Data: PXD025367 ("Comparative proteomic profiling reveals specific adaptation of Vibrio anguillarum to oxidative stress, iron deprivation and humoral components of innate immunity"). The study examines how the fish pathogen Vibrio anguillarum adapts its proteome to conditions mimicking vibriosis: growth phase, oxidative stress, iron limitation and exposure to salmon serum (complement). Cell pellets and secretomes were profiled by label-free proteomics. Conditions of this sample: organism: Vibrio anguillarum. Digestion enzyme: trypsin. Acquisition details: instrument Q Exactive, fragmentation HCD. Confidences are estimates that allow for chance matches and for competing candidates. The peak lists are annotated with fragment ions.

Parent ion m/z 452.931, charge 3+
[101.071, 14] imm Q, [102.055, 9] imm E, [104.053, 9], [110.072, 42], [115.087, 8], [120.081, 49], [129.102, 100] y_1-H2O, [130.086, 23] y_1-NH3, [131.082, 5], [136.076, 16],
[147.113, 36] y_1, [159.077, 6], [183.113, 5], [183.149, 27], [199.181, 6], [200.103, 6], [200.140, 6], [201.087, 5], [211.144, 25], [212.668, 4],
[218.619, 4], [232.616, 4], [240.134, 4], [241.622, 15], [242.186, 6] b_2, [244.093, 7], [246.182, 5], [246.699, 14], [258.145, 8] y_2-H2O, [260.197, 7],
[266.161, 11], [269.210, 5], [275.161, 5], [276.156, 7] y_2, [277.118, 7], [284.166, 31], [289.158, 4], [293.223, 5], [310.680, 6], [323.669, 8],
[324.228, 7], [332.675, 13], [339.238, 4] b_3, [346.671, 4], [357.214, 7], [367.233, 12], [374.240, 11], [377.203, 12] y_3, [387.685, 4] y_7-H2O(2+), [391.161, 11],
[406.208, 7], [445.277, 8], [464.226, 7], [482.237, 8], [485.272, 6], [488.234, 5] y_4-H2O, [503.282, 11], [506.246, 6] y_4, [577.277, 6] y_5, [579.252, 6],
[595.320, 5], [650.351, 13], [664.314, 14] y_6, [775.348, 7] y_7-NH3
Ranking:
* IKPLLQSAETEK (confidence 99%)
Modifications: none
Formula: C60H105N15O20
Calculated monoisotopic mass: 1355.7660 Da
Explained intensity: 34%
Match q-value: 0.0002
Precursor neutral mass: 1355.771 Da
Order taken from the database: I1-K2, L4-Q6
Likely also present: HKTDLNFENLK (3+, m/z 453.57): y_2 (260.197), b_2 (266.161), y_3 (374.240), b_4 (482.237), y_4 (503.282), b_5 (595.320), y_5 (650.351)